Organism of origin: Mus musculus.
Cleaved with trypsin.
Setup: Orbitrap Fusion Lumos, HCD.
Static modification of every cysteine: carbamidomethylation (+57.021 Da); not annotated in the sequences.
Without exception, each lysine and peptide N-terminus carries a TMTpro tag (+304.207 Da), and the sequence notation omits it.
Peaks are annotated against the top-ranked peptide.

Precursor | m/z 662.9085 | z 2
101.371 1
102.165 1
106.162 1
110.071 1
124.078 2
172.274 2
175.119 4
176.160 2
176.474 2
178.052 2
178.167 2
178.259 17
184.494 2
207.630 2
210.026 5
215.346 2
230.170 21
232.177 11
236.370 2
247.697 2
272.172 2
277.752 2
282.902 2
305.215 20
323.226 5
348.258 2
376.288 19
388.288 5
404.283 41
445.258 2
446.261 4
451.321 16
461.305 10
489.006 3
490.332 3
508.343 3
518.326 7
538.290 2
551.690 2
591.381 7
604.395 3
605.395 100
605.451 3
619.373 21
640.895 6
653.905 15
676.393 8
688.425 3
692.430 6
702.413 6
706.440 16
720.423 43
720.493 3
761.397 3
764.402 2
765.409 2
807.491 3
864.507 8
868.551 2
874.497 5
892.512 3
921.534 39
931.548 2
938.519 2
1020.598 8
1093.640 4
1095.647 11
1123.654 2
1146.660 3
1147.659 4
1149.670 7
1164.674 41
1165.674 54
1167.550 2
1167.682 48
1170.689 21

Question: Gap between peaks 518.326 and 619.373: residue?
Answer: They sit 101.047 apart, and that matches threonine (T) (residue mass 101.048).

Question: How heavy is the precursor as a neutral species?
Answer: Taking the proton mass 1.00728 off the m/z and then multiplying by 2 gives 1323.802 Da.

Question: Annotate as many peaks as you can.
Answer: 451.321 -> y1 +K, 508.343 -> y2 +G, 605.395 -> y3 +P, 706.440 -> y4 +T, 807.491 -> y5 +T, 864.507 -> y6 +G, 921.534 -> y7 +G, 404.283 -> b1 +V, 461.305 -> b2 +G, 518.326 -> b3 +G, 619.373 -> b4 +T, 720.423 -> b5 +T, 874.497 -> b7 +PG, 702.413 -> b5-18, 376.288 -> a1, 490.332 -> a3, 591.381 -> a4, 692.430 -> a5, 653.905 -> precursor-18(2+), 305.215 -> tag ion

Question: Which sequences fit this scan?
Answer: VGGTTPGK
Estimated probability: 99%